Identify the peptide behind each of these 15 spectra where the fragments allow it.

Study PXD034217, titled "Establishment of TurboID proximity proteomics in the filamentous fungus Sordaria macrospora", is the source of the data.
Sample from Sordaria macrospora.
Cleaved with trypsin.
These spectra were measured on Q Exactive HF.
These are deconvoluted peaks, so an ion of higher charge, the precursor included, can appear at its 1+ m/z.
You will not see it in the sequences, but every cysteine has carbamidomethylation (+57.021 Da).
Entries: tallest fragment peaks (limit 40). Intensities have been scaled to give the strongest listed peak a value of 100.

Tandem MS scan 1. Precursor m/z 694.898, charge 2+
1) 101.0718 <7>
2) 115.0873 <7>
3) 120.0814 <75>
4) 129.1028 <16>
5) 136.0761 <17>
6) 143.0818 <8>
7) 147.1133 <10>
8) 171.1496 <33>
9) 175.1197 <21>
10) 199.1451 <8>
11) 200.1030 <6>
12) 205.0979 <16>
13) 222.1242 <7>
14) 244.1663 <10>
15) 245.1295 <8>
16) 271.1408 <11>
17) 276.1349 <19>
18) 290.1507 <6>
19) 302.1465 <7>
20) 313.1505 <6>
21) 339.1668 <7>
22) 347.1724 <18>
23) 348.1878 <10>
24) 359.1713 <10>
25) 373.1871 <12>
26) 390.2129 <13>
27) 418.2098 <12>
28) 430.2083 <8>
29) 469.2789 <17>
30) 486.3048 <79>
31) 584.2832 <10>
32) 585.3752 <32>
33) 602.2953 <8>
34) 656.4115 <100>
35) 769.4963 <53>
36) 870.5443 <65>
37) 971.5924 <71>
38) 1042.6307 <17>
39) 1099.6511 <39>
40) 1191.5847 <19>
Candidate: AAFGATTIAVPTLR - high
Explained peaks: 175.1197 = y1 +R | 486.3048 = y4 +PTL | 585.3752 = y5 +V | 656.4115 = y6 +A | 769.4963 = y7 +I | 870.5443 = y8 +T | 971.5924 = y9 +T | 1042.6307 = y10 +A | 1099.6511 = y11 +G | 143.0818 = b2 +AA | 290.1507 = b3 +F | 347.1724 = b4 +G | 418.2098 = b5 +A | 469.2789 = y4-NH3 | 602.2953 = b7-H2O | 115.0873 = a2 | 390.2129 = a5 | 205.0979 = internal FG | 276.1349 = internal AFG | 120.0814 = immonium F

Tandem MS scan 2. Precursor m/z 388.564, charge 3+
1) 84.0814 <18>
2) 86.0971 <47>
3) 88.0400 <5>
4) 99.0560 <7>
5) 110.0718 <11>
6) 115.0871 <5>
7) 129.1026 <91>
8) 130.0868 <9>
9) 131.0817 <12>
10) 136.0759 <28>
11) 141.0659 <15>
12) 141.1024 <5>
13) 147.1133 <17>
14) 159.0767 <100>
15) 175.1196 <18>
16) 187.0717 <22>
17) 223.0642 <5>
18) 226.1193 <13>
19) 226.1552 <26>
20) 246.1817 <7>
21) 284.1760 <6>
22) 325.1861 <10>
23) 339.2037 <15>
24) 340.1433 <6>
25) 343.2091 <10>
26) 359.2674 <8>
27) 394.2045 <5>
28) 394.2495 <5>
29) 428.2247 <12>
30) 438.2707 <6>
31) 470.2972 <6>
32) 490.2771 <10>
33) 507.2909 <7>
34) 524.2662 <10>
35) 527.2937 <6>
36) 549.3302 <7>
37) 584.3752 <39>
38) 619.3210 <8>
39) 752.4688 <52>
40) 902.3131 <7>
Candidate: DAPKPAPQIVK - high
Explained peaks: 147.1133 = y1 +K | 246.1817 = y2 +V | 359.2674 = y3 +I | 584.3752 = y5 +PQ | 752.4688 = y7 +PA | 187.0717 = b2 +DA | 129.1026 = y1-H2O | 130.0868 = y1-NH3 | 470.2972 = y4-NH3 | 284.1760 = y5-NH3++ | 88.0400 = a1 | 159.0767 = a2 | 226.1193 = internal PQ | 226.1552 = internal PK | 339.2037 = internal PQI | 438.2707 = internal PQIV | 507.2909 = internal PAPQI | 84.0814 = immonium K-NH3 | 86.0971 = immonium L/I

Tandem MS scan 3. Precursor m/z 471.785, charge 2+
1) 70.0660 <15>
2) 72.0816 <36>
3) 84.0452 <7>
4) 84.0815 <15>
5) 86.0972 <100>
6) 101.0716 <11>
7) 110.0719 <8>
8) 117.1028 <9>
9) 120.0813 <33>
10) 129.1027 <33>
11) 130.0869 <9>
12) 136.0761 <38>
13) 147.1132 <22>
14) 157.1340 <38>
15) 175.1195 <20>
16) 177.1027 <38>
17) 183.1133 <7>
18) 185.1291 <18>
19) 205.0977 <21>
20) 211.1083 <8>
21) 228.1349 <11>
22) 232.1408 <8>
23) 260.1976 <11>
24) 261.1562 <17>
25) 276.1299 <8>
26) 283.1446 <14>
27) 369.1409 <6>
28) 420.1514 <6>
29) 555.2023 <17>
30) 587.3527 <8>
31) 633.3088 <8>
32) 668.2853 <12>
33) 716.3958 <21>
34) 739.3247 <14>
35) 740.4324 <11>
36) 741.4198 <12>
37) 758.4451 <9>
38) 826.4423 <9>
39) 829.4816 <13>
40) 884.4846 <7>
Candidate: LAQQELLK - high
Explained peaks: 147.1132 = y1 +K | 260.1976 = y2 +L | 758.4451 = y6 | 829.4816 = y7 +A | 185.1291 = b2 +LA | 129.1027 = y1-H2O | 130.0869 = y1-NH3 | 740.4324 = y6-H2O | 741.4198 = y6-NH3 | 157.1340 = a2 | 84.0452 = immonium E-H2O | 84.0815 = immonium K-NH3 | 86.0972 = immonium L/I | 101.0716 = immonium Q

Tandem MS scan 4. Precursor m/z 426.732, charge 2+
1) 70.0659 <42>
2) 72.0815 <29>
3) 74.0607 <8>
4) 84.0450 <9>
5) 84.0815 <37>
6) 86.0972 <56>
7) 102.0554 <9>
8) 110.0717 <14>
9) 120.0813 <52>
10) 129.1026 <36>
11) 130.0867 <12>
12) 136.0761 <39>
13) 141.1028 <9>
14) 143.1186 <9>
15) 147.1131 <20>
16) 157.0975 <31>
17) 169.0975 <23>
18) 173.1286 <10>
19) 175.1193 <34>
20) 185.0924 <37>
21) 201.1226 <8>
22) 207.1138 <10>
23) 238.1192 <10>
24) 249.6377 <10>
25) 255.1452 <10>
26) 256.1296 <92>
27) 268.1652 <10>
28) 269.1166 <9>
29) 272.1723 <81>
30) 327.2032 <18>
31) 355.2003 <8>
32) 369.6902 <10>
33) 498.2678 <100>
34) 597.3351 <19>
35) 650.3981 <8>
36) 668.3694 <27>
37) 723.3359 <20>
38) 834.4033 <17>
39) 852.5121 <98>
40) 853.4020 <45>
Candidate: SPAVPEPR - high
Explained peaks: 175.1193 = y1 +R | 272.1723 = y2 +P | 498.2678 = y4 +PE | 249.6377 = y4++ | 597.3351 = y5 +V | 668.3694 = y6 +A | 185.0924 = b2 +SP | 256.1296 = b3 +A | 355.2003 = b4 +V | 255.1452 = y2-NH3 | 238.1192 = b3-H2O | 157.0975 = a2 | 327.2032 = a4 | 141.1028 = internal PA-CO | 169.0975 = internal PA | 268.1652 = internal PAV | 70.0659 = immonium P | 72.0815 = immonium V | 84.0450 = immonium E-H2O | 102.0554 = immonium E

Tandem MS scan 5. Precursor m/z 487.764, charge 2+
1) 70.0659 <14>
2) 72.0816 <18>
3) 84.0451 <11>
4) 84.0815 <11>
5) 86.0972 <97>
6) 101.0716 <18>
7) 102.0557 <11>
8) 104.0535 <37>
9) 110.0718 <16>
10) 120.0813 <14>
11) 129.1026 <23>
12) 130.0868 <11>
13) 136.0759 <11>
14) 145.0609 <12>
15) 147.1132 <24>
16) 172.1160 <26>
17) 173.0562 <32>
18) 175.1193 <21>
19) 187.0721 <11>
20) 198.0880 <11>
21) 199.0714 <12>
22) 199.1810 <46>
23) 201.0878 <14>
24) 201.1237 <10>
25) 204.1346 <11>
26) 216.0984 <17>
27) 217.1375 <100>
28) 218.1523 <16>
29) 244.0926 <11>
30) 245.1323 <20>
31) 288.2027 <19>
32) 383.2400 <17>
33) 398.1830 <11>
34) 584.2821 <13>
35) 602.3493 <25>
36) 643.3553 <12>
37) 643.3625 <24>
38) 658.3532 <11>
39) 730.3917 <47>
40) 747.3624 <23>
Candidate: MLSPYHVK - fairly high
Explained peaks: 147.1132 = y1 +K | 383.2400 = y3 +HV | 643.3553 = y5 +PY | 730.3917 = y6 +S | 245.1323 = b2 +ML | 129.1026 = y1-H2O | 130.0868 = y1-NH3 | 217.1375 = a2 | 201.1237 = internal LS | 398.1830 = internal PYH | 70.0659 = immonium P | 72.0816 = immonium V | 84.0815 = immonium K-NH3 | 86.0972 = immonium L/I | 104.0535 = immonium M | 110.0718 = immonium H | 136.0759 = immonium Y

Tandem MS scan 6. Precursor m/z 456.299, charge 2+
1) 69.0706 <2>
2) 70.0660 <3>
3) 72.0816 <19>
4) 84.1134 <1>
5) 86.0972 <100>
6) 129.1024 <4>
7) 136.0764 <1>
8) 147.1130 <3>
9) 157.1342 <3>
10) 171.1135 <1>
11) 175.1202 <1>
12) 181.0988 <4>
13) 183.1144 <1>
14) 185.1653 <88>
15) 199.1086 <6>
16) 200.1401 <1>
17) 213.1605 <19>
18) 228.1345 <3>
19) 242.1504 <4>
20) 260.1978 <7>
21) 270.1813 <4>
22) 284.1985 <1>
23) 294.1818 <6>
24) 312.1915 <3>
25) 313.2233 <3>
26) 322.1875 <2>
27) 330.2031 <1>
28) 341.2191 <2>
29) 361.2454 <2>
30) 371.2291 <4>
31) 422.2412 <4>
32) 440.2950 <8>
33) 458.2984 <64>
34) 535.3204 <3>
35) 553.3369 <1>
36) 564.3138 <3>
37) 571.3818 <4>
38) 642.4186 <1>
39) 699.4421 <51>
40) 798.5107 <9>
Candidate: IVGAIPTIK - high
Explained peaks: 147.1130 = y1 +K | 260.1978 = y2 +I | 361.2454 = y3 +T | 458.2984 = y4 +P | 571.3818 = y5 +I | 642.4186 = y6 +A | 699.4421 = y7 +G | 798.5107 = y8 +V | 213.1605 = b2 +IV | 270.1813 = b3 +G | 341.2191 = b4 +A | 129.1024 = y1-H2O | 185.1653 = a2 | 313.2233 = a4 | 171.1135 = internal PT-CO | 181.0988 = internal PT-H2O | 199.1086 = internal PT | 228.1345 = internal VGA | 242.1504 = internal GAI | 294.1818 = internal IPT-H2O | 312.1915 = internal IPT | 70.0660 = immonium P | 72.0816 = immonium V | 86.0972 = immonium L/I

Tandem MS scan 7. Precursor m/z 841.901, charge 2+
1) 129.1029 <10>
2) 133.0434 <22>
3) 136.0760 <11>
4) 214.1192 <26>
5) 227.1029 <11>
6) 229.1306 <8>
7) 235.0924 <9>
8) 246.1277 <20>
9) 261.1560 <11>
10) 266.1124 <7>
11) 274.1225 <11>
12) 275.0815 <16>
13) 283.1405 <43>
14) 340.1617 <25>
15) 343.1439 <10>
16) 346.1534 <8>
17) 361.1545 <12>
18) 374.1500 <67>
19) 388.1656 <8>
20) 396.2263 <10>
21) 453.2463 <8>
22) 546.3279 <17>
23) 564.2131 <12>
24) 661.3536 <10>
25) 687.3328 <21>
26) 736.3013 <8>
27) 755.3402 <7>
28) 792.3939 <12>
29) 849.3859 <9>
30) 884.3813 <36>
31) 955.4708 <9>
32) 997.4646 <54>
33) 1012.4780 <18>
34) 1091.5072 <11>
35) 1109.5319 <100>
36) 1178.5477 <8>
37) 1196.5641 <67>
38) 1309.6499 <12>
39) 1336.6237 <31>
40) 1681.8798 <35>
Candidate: VNCISPGYMDTALNK - high
Explained peaks: 261.1560 = y2 +NK | 546.3279 = y5 +TAL | 661.3536 = y6 +D | 792.3939 = y7 +M | 1012.4780 = y9 +GY | 1109.5319 = y10 +P | 1196.5641 = y11 +S | 1309.6499 = y12 +I | 214.1192 = b2 +VN | 374.1500 = b3 +C | 129.1029 = y1-H2O | 1178.5477 = y11-H2O | 346.1534 = a3 | 246.1277 = internal CI-CO | 274.1225 = internal CI | 275.0815 = internal NC | 343.1439 = internal CIS-H2O | 361.1545 = internal CIS | 388.1656 = internal NCI | 564.2131 = internal PGYMD | 133.0434 = immonium C(cam) | 136.0760 = immonium Y

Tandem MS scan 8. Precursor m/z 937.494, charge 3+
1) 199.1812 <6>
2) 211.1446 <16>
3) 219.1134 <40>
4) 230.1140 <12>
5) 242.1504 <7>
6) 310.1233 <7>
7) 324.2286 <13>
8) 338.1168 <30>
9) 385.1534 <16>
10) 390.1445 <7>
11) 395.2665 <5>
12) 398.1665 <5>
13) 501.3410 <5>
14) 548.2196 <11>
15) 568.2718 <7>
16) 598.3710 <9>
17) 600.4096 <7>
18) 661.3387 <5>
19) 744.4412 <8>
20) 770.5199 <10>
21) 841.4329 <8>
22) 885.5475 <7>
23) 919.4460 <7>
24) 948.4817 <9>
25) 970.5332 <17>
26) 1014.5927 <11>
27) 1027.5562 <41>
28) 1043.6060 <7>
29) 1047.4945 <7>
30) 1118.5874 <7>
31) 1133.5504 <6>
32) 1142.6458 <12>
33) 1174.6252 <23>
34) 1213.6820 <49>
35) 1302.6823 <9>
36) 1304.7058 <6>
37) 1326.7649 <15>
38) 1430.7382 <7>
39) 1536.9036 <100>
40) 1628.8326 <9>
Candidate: SLLQATGTSPDPVLQQFGPESQQLIR - low
Explained peaks: 744.4412 = y6 | 970.5332 = y8 +PE | 1027.5562 = y9 +G | 1174.6252 = y10 +F | 1302.6823 = y11 +Q | 1430.7382 = y12 +Q

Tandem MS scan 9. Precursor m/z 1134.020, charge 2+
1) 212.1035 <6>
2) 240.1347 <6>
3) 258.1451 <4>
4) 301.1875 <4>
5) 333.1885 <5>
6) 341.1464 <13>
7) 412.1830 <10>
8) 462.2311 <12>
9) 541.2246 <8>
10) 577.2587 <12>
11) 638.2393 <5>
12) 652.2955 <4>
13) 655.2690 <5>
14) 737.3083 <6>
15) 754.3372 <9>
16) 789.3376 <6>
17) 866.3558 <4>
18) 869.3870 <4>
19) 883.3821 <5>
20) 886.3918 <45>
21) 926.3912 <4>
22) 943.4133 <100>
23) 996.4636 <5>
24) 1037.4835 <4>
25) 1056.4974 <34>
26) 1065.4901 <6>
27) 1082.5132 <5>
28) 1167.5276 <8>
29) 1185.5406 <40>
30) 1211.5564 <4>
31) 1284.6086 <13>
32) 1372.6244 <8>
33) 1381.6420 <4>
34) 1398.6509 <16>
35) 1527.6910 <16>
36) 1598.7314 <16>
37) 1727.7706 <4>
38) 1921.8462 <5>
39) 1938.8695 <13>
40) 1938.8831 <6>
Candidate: LSGAPNEAENVEIGPPDDESAR - high
Explained peaks: 333.1885 = y3 +SAR | 462.2311 = y4 +E | 577.2587 = y5 +D | 789.3376 = y7 +PD | 886.3918 = y8 +P | 943.4133 = y9 +G | 1056.4974 = y10 +I | 1185.5406 = y11 +E | 1284.6086 = y12 +V | 1398.6509 = y13 +N | 1527.6910 = y14 +E | 1598.7314 = y15 +A | 1727.7706 = y16 +E | 1938.8695 = y18 +PN | 258.1451 = b3 +LSG | 1082.5132 = b11 | 1211.5564 = b12 +E | 926.3912 = y9-NH3 | 1167.5276 = y11-H2O | 1921.8462 = y18-NH3 | 240.1347 = b3-H2O | 652.2955 = b7-NH3 | 1065.4901 = b11-NH3 | 212.1035 = internal PN | 341.1464 = internal PNE | 412.1830 = internal APNE | 541.2246 = internal PNEAE | 655.2690 = internal PNEAEN

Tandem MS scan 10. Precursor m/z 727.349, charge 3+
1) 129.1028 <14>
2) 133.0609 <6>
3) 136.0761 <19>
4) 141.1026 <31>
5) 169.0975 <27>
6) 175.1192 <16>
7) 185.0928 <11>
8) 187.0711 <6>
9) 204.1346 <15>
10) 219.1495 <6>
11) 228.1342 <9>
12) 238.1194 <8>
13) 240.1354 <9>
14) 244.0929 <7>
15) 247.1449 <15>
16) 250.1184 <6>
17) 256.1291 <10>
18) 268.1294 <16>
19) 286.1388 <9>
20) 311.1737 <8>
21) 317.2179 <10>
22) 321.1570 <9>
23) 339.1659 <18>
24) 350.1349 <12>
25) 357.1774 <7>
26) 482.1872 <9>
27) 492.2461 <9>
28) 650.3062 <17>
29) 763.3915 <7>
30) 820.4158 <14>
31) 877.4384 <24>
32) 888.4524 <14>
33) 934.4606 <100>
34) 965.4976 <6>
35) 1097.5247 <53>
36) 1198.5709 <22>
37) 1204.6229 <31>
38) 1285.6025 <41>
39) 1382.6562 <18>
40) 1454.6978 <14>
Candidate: unknown

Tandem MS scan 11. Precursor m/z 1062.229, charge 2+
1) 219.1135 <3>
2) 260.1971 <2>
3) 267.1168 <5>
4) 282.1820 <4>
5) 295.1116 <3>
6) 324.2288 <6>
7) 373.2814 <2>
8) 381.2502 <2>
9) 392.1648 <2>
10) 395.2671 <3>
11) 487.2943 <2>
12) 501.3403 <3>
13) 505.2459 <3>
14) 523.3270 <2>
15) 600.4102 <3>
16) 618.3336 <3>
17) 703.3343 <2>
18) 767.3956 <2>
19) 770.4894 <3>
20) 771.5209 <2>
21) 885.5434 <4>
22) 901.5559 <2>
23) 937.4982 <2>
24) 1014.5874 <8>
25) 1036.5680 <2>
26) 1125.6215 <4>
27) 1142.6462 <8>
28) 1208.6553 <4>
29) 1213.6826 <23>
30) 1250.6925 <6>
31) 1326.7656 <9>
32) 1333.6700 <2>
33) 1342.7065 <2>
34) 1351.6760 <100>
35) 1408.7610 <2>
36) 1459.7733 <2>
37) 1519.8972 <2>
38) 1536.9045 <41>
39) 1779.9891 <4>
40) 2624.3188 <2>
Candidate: no peptide assigned

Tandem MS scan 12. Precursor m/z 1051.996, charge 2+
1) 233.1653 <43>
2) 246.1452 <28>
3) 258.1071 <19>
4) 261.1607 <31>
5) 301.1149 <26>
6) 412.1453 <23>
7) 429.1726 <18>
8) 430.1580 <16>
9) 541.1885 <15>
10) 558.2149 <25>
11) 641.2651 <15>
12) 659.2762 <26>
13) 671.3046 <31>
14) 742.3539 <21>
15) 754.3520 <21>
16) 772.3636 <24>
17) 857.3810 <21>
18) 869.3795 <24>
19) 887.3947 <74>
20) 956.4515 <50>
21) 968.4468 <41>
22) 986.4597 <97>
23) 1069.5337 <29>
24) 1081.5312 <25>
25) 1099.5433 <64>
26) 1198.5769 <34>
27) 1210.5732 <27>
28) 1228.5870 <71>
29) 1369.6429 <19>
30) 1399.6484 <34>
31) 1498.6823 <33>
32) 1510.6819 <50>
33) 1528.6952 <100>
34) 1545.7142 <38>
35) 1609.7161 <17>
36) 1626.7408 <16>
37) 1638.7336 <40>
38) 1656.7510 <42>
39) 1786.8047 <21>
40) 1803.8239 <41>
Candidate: unassigned

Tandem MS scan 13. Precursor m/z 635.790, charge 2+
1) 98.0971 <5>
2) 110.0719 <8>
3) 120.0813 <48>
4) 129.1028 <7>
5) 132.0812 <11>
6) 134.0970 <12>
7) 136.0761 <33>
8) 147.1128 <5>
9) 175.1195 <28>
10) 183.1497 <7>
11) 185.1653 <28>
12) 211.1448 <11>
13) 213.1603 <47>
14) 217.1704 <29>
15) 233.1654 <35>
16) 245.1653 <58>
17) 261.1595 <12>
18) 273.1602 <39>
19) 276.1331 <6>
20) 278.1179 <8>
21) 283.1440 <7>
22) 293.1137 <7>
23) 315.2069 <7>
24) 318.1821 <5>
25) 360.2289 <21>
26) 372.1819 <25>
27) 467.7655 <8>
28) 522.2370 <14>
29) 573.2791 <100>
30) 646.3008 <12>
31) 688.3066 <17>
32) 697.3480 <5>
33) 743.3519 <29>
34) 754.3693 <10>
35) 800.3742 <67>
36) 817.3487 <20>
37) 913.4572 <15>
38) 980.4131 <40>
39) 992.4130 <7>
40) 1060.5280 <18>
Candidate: not identified

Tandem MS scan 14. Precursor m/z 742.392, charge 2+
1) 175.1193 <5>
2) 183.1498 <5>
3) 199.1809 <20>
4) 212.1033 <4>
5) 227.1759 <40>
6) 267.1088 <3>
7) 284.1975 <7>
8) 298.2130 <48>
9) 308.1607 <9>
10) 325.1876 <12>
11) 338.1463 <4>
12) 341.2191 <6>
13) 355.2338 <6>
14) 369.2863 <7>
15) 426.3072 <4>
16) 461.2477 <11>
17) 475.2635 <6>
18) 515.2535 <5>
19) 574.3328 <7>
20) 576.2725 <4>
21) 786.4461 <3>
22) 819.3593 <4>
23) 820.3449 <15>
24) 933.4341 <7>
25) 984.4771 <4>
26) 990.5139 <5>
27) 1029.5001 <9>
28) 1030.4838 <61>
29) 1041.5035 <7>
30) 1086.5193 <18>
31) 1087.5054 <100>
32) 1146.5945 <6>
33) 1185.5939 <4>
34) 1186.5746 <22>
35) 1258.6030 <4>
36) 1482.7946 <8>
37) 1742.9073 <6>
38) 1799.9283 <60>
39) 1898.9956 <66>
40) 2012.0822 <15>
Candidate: unknown

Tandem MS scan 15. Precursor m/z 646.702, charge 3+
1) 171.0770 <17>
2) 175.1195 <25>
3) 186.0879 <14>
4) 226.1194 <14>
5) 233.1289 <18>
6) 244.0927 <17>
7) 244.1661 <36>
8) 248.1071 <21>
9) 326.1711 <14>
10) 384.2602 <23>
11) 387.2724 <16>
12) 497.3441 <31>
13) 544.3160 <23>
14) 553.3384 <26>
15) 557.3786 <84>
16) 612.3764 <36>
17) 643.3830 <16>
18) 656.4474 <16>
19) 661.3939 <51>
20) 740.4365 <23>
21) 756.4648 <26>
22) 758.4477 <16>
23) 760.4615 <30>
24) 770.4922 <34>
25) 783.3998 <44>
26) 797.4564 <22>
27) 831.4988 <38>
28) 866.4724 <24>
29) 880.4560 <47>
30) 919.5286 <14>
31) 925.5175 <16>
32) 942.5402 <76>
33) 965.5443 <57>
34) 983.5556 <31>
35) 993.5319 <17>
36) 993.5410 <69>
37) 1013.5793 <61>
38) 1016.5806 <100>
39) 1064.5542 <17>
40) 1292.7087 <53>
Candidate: not identified